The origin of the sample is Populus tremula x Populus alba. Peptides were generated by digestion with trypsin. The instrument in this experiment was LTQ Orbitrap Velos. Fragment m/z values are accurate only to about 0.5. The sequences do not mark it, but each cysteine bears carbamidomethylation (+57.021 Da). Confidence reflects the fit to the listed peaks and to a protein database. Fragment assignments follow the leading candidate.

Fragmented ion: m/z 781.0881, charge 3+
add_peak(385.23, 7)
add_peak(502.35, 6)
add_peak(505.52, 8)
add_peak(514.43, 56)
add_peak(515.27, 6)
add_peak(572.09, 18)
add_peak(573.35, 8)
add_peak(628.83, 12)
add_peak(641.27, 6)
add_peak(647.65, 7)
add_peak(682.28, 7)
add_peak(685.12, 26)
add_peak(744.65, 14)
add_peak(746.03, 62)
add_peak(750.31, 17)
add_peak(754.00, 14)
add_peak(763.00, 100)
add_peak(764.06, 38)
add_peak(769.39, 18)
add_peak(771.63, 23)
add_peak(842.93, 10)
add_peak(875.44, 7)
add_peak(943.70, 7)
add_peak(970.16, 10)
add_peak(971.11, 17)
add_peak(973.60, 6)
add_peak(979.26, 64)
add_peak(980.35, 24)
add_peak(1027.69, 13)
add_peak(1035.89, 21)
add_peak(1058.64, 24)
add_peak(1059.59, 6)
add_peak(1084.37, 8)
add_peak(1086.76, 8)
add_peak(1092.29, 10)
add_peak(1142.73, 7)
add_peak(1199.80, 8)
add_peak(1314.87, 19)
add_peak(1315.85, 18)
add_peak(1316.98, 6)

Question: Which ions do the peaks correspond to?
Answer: 502.35 [y4], 573.35 [y5], 1027.69 [y9], 514.43 [y9++], 1142.73 [y10], 572.09 [y10++], 685.12 [y12++], 979.26 [y17++], 1035.89 [y18++], 1092.29 [y19++], 385.23 [b4], 682.28 [b7], 973.60 [b9], 1086.76 [b10], 1199.80 [b11], 1314.87 [b12], 1084.37 [b20++], 970.16 [y17-H2O++], 1315.85 [b12 iso1]

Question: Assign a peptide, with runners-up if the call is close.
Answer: SAILPLSQYLLDPQTQAQQAR
Reliability: 99%
Other candidates: -

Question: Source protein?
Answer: C2 domain-containing protein (POPTR_007G087200, A0A2K1ZRF2, Populus trichocarpa), residues 1781 to 1801; it is shared, with other genes numbering 2.